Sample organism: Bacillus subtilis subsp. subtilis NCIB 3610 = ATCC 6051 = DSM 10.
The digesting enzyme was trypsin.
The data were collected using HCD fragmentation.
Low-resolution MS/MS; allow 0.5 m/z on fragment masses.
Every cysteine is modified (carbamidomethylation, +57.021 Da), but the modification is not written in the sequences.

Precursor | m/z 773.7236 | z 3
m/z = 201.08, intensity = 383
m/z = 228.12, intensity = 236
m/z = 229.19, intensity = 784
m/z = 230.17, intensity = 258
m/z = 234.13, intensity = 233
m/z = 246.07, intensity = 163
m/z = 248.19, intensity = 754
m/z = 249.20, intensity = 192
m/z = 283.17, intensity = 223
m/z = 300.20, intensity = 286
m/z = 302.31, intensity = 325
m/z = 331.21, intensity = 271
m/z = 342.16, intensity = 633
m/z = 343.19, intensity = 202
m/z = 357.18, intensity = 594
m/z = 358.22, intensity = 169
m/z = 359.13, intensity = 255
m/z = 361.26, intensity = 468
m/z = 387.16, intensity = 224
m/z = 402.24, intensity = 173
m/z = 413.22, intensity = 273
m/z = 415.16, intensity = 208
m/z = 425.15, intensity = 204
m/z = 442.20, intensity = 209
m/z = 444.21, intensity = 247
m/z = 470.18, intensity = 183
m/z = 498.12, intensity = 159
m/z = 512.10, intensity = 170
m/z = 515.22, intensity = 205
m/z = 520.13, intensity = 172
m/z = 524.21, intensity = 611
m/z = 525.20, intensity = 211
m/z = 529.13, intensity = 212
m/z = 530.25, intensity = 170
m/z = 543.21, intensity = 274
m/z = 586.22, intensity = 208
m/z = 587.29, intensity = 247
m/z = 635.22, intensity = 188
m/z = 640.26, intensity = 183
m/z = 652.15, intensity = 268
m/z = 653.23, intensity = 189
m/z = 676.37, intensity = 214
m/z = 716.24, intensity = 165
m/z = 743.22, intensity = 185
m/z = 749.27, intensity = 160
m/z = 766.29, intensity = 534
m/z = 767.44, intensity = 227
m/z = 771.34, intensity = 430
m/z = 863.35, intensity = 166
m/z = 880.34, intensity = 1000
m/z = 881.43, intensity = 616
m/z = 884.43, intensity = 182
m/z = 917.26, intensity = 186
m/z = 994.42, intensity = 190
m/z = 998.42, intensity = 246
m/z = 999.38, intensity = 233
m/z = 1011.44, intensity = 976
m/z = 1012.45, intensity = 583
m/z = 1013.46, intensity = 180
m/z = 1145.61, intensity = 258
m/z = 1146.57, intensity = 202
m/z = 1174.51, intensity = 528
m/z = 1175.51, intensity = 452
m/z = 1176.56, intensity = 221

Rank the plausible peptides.
LDIAGPGFINFYMNNQYLTK
Certainty: 0.99

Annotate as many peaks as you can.
248.19 = y2+, 361.26 = y3+, 524.21 = y4+, 766.29 = y6+, 880.34 = y7+, 1011.44 = y8+, 1174.51 = y9+, 229.19 = b2+, 342.16 = b3+, 413.22 = b4+, 470.18 = b5+, 771.34 = b8+, 884.43 = b9+, 998.42 = b10+, 1145.61 = b11+, 635.22 = y5-NH3+, 749.27 = y6-NH3+, 863.35 = y7-NH3+, 994.42 = y8-NH3+, 201.08 = a2+, 525.20 = y4+ M+1, 767.44 = y6+ M+1, 881.43 = y7+ M+1, 1012.45 = y8+ M+1, 1146.57 = b11+ M+1, 1175.51 = y9+ M+1

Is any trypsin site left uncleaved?
Zero.

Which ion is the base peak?
The ion y7+ accounts for m/z 880.34: the last 7 residues (NNQYLTK), charge 1+.

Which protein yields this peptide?
Arginine--tRNA ligase (argS, P46906), residues 83 to 102.